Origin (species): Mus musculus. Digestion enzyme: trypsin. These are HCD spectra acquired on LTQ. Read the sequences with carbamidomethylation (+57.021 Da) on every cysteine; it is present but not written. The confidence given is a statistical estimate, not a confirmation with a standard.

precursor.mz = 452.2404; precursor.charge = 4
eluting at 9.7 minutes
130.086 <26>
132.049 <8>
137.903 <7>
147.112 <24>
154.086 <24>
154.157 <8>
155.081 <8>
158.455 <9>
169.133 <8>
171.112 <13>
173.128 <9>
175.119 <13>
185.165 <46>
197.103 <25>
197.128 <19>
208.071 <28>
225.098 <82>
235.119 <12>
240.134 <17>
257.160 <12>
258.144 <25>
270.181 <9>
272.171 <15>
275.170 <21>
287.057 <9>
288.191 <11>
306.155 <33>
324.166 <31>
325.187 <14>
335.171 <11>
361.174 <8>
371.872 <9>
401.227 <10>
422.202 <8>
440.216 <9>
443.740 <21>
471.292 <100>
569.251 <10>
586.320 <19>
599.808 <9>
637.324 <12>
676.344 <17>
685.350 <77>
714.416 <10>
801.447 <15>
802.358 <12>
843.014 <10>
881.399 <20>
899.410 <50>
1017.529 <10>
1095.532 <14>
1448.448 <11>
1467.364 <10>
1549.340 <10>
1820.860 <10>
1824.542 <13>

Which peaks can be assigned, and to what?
{"147.112": "y1+ +K", "275.170": "y2+ +Q", "471.292": "y4+ +PV", "586.320": "y5+ +D", "714.416": "y6+ +K", "801.447": "y7+ +S", "401.227": "y7++", "1017.529": "y9+ +SE", "685.350": "y13++", "130.086": "y1-NH3+", "257.160": "y2-H2O+", "258.144": "y2-NH3+", "599.808": "y11-NH3++", "676.344": "y13-H2O++", "185.165": "a2+", "306.155": "internal VSH-H2O", "324.166": "internal VSH", "325.187": "internal PVQ", "440.216": "internal DPVQ"}

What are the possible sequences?
1. IVSHPGPTSESKDPVQK | 0.99